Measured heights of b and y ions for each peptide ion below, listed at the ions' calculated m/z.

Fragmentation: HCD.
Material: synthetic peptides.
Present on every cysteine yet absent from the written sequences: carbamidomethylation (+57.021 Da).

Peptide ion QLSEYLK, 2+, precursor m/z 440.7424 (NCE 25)
[147.113,43] y1
[242.150,7] b2
[260.197,24] y2
[276.655,1] y4^2
[320.171,19] y5^2
[329.182,1] b3
[376.713,3] y6^2
[423.260,47] y3
[458.225,1] b4
[552.303,19] y4
[639.335,100] y5
[734.372,2] b6
[752.419,8] y6

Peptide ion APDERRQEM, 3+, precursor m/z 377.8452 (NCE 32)
[150.058,10] y1
[360.185,22] y5^2
[424.706,100] y6^2
[482.219,87] y7^2
[530.746,54] y8^2

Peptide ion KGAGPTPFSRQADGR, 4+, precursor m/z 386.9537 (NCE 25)
[175.119,3] y1
[186.124,1] b2
[232.140,10] y2
[256.645,4] b6^2
[314.182,26] b4
[345.177,50] y9^3
[347.167,2] y3
[395.202,16] y7^2
[411.235,5] b5
[468.736,37] y8^2
[512.283,14] b6
[517.262,100] y9^2
[546.263,2] y5
[567.786,2] y10^2

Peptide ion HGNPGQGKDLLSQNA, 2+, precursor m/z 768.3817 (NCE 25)
[195.088,46] b2
[204.098,18] y2
[309.131,100] b3
[332.156,17] y3
[406.183,4] b4
[419.188,34] y4
[463.205,11] b5
[502.749,5] b10^2
[532.273,11] y5
[559.291,7] b11^2
[591.263,31] b6
[602.807,5] b12^2
[614.320,8] y12^2
[645.357,11] y6
[648.285,6] b7
[666.836,42] b13^2
[671.341,12] y13^2
[699.852,6] y14^2
[723.858,55] b14^2
[760.384,72] y7
[776.380,15] b8
[891.407,12] b9
[945.500,12] y9
[1004.491,20] b10
[1117.575,57] b11
[1130.580,7] y11
[1204.607,14] b12
[1227.633,73] y12
[1332.666,4] b13
[1341.676,18] y13
[1398.697,6] y14

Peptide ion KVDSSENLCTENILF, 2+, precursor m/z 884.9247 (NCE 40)
[166.086,37] y1
[279.170,38] y2
[343.198,22] b3
[380.677,19] b7^2
[430.230,18] b4
[437.219,22] b8^2
[760.347,100] b7
[873.431,86] b8
[1033.462,23] b9
[1134.510,17] b10

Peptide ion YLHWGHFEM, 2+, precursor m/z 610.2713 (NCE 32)
[150.058,36] y1
[277.155,13] b2
[279.101,9] y2
[414.214,100] b3
[426.169,10] y3
[471.224,46] b7^2
[472.198,83] y7^2
[528.740,11] y8^2
[535.746,42] b8^2
[563.228,27] y4
[600.293,9] b4
[620.250,35] y5
[794.373,96] b6
[806.329,64] y6
[941.442,17] b7
[943.388,70] y7
[1056.472,8] y8

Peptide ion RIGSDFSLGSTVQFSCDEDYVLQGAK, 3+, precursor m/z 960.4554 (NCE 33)
[147.113,48] y1
[275.171,94] y3
[403.230,60] y4
[467.243,36] b9^2
[516.314,100] y5
[529.273,56] b5
[615.382,35] y6
[748.381,26] b14^2
[763.373,70] b7
[778.446,28] y7
[876.457,87] b8
[893.473,66] y8
[933.479,73] b9
[1020.511,43] b10
[1121.559,55] b11
[1137.542,61] y10
[1220.627,92] b12
[1297.573,44] y11
[1348.686,56] b13
[1384.605,74] y12
[1531.673,43] y13

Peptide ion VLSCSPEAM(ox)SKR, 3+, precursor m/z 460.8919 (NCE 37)
[175.119,45] y1
[213.160,41] b2
[269.144,2] y4^2
[300.192,4] b3
[303.214,8] y2
[304.663,7] y5^2
[369.184,4] y6^2
[390.246,28] y3
[417.711,99] y7^2
[461.227,33] y8^2
[537.281,16] y4
[541.242,7] y9^2
[547.254,1] b5
[584.758,9] y10^2
[608.318,52] y5
[641.300,1] y11^2
[737.361,32] y6
[834.414,100] y7
[921.446,50] y8
[1081.476,3] y9
[1168.509,1] y10

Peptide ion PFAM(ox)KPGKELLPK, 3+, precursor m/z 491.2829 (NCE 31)
[147.113,49] y1
[244.166,100] y2
[245.128,31] b2
[296.152,9] b5^2
[316.166,16] b3
[357.250,14] y3
[441.276,14] y8^2
[463.201,10] b4
[505.324,10] y9^2
[558.299,20] b10^2
[614.360,75] y11^2
[614.842,85] b11^2
[687.894,68] y12^2
[881.545,29] y8

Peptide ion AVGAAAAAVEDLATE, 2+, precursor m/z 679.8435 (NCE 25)
[148.060,32] y1
[171.113,12] b2
[228.134,11] b3
[249.108,100] y2
[299.171,14] b4
[320.145,11] y3
[370.208,14] b5
[433.229,2] y4
[441.246,18] b6
[512.283,23] b7
[548.256,2] y5
[583.320,23] b8
[677.299,7] y6
[682.388,14] b9
[776.367,4] y7
[811.431,6] b10
[847.404,2] y8
[918.441,1] y9
[926.458,20] b11
[989.479,2] y10
[1039.542,16] b12
[1060.516,1] y11
[1110.579,12] b13
[1188.574,1] y13
[1211.627,2] b14

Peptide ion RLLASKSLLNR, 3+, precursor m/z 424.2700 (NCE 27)
[175.119,7] y1
[201.627,1] y3^2
[227.660,1] b4^2
[258.169,2] y4^2
[270.192,3] b2
[289.162,12] y2
[301.685,3] y5^2
[335.224,4] b6^2
[365.732,8] y6^2
[378.740,21] b7^2
[383.277,13] b3
[402.246,60] y3
[409.248,4] y7^2
[435.282,7] b8^2
[444.767,1] y8^2
[454.314,33] b4
[491.824,1] b9^2
[501.309,1] y9^2
[515.330,43] y4
[541.346,57] b5
[548.846,1] b10^2
[557.851,3] y10^2
[602.362,100] y5
[669.441,22] b6
[730.457,4] y6
[756.473,2] b7
[817.489,2] y7
[869.557,1] b8
[888.526,1] y8
[1001.610,1] y9

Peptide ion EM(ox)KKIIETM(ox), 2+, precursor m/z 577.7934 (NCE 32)
[166.053,100] y1
[267.101,60] y2
[277.085,7] b2
[396.144,7] y3
[405.180,2] b3
[509.228,6] y4
[513.272,6] y8^2
[533.275,5] b4
[622.312,3] y5
[646.359,9] b5
[750.407,5] y6
[759.443,8] b6
[878.502,11] y7
[888.486,7] b7
[989.534,4] b8

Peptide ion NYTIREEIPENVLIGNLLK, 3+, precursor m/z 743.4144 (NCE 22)
[147.113,4] y1
[260.197,3] y2
[278.114,10] b2
[373.281,1] y3
[379.161,2] b3
[385.760,3] y7^2
[435.295,1] y8^2
[453.719,9] b7^2
[487.324,4] y4
[492.316,2] y9^2
[510.261,10] b8^2
[544.345,34] y5
[558.788,3] b9^2
[605.364,100] y11^2
[623.309,5] b10^2
[648.346,2] b5
[657.429,41] y6
[661.906,5] y12^2
[680.331,23] b11^2
[729.865,61] b12^2
[770.513,69] y7
[777.389,2] b6
[786.407,18] b13^2
[842.949,6] b14^2
[868.999,4] y15^2
[869.582,9] y8
[906.432,21] b7
[925.541,5] y16^2
[928.481,1] b16^2
[976.065,28] y17^2
[983.625,15] y9
[985.023,6] b17^2
[1019.516,96] b8
[1041.565,1] b18^2
[1112.667,5] y10
[1209.720,26] y11
[1245.611,5] b10
[1359.654,4] b11
[1458.722,2] b12
[1571.806,1] b13